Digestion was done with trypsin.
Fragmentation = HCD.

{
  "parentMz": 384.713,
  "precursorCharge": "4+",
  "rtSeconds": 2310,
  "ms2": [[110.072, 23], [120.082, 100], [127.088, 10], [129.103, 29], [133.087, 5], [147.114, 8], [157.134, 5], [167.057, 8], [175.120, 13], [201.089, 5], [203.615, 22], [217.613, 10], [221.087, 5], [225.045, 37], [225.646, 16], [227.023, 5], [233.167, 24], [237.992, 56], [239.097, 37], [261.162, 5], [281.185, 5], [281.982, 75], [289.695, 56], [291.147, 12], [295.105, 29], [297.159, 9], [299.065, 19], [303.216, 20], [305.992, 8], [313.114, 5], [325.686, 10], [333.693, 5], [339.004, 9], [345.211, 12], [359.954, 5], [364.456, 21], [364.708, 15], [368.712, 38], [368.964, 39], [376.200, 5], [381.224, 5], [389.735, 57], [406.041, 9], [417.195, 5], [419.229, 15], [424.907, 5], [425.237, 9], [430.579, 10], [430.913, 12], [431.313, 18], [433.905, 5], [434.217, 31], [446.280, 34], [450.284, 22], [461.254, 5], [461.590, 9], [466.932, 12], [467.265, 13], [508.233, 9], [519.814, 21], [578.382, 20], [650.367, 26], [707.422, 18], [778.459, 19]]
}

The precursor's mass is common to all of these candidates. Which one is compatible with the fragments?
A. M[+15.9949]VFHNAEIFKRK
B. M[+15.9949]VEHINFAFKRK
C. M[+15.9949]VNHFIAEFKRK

Answer: C (M[+15.9949]VNHFIAEFKRK). The number of matched b and y ions is 7 for A, 6 for B and 11 for C.

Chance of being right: 99%
Peak annotations: Imm-F = 120.082; y6^2 = 389.735; y4^2 = 289.695; precursor-CH4SO^4 M+1 = 368.964; precursor-CH4SO^4 = 368.712; y7^2 = 446.280; b4-CH4SO = 434.217; y1-H2O = 129.103; Imm-H = 110.072; y8^2 = 519.814; y4 = 578.382; y2 = 303.216; y6 = 778.459; y5 = 707.422; y3 = 431.313; y5-H2O^2 = 345.211; y10^3 M+1 = 430.913; y10^3 = 430.579; b3-CH4SO = 297.159; y1 = 147.114; y4-NH3^2 = 281.185; y6-NH3^2 = 381.224